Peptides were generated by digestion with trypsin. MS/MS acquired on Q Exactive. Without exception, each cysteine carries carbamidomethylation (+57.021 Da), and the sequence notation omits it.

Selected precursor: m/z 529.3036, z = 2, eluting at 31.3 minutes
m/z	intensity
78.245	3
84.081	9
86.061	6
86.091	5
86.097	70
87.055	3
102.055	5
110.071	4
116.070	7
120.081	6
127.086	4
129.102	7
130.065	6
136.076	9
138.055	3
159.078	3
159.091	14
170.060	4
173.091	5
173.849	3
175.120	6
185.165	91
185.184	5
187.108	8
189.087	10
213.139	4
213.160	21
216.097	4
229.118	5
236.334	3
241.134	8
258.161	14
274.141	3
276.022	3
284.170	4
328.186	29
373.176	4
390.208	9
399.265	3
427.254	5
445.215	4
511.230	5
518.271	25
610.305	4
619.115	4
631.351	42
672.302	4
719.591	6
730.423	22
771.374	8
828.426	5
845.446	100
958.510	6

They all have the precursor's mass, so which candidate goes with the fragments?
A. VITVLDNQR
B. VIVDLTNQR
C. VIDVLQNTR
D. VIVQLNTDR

C, i.e. VIDVLQNTR. Tally of matched b and y ions: 3 for A, 6 for B, 9 for C and 3 for D.

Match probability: 99%
Assigned peaks: imm(L/I) 86.097; imm(N) 87.055; y1 175.120; a2 185.165; b2 213.160; internal NT 216.097; internal ID 229.118; b3 328.186; y3 390.208; b4 427.254; y4 518.271; y5 631.351; y6 730.423; y7-NH3 828.426; y7 845.446